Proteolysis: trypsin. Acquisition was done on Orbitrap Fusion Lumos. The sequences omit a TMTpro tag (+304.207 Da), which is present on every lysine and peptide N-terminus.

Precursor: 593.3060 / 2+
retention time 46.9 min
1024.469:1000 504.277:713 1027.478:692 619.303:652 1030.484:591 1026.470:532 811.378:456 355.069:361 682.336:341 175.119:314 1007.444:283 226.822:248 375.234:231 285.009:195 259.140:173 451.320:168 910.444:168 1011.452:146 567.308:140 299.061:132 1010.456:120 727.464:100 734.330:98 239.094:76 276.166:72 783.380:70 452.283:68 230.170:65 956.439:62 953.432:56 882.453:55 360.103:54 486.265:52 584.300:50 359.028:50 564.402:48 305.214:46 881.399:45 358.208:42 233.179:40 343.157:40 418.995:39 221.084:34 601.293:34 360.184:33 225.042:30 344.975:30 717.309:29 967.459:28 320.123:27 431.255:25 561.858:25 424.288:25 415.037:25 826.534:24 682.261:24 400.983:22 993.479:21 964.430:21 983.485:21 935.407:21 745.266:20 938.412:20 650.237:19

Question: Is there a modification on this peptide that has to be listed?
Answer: No.

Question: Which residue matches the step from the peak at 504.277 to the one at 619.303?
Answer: Delta = 115.026; match: aspartate (D) (residue mass 115.027).

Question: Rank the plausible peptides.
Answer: FDDEVTR (0.99)

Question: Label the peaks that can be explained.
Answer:
m/z 504.277: y4
m/z 619.303: y5
m/z 811.378: b4
m/z 682.336: b3
m/z 175.119: y1
m/z 375.234: y3
m/z 259.140: y2-17
m/z 910.444: b5
m/z 567.308: b2
m/z 734.330: y6
m/z 276.166: y2
m/z 783.380: a4
m/z 452.283: b1
m/z 882.453: a5
m/z 360.103: internal-DDE
m/z 486.265: y4-18
m/z 584.300: prec-18(2+)
m/z 305.214: tag ion
m/z 358.208: y3-17
m/z 601.293: y5-18
m/z 717.309: y6-17
m/z 424.288: a1
m/z 993.479: b6-18

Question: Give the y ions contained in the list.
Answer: y1, y2, y3, y4, y5 and y6.